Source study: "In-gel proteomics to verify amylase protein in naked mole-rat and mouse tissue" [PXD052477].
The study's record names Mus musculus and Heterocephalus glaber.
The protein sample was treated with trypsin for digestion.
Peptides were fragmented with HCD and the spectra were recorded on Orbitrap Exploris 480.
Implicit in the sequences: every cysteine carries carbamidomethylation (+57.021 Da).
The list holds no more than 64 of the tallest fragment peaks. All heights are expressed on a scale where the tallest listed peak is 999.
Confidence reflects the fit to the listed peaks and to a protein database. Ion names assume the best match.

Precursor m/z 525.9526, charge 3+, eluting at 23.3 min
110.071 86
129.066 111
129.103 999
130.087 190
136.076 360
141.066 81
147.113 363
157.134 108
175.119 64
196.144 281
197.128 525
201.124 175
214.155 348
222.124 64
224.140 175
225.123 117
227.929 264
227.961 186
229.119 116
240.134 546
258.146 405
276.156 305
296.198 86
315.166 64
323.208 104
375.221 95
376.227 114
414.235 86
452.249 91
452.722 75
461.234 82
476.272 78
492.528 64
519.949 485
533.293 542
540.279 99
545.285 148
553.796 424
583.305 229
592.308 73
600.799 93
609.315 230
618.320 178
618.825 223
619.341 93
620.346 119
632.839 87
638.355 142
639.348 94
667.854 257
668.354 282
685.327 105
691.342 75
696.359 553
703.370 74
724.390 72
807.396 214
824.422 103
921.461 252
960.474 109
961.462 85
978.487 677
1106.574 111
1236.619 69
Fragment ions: {"y(1)-H2O": 129.103, "y(1)-NH3": 130.087, "Imm-Y": 136.076, "y(1)": 147.113, "int(TV)": 201.124, "a(2)": 214.155, "b(2)-H2O": 224.140, "b(2)-NH3": 225.123, "int(VE)": 229.119, "y(2)-H2O": 258.146, "y(2)": 276.156, "int(EKG)": 315.166, "b(3)-H2O": 323.208, "y(3)": 375.221, "int(VEKG)": 414.235, "b(4)-H2O": 452.249, "y(8)-NH3^2+": 452.722, "y(8)^2+": 461.234, "y(4)": 476.272, "precursor-H2O^3+": 519.949, "y(5)": 533.293, "y(10)-NH3^2+": 545.285, "y(10)^2+": 553.796, "b(11)-H2O^2+": 592.308, "y(11)-H2O^2+": 609.315, "y(11)^2+": 618.320, "y(11)^2+ isotope": 618.825, "b(6)-NH3": 638.355, "y(12)^2+": 667.854, "y(12)^2+ isotope": 668.354, "y(6)": 696.359, "y(13)^2+": 724.390, "y(7)-NH3": 807.396, "y(7)": 824.422, "y(8)": 921.461, "y(9)-H2O": 960.474, "y(9)-NH3": 961.462, "y(9)": 978.487, "y(10)": 1106.574}
Likeliest peptide: QLVEKGPQYGTVEK, almost certain
Molecular formula: C70H114N18O23
Theoretical neutral mass: 1574.8304 Da
Mass error: +3.5 ppm
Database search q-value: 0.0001
Observed mass: 1574.836 Da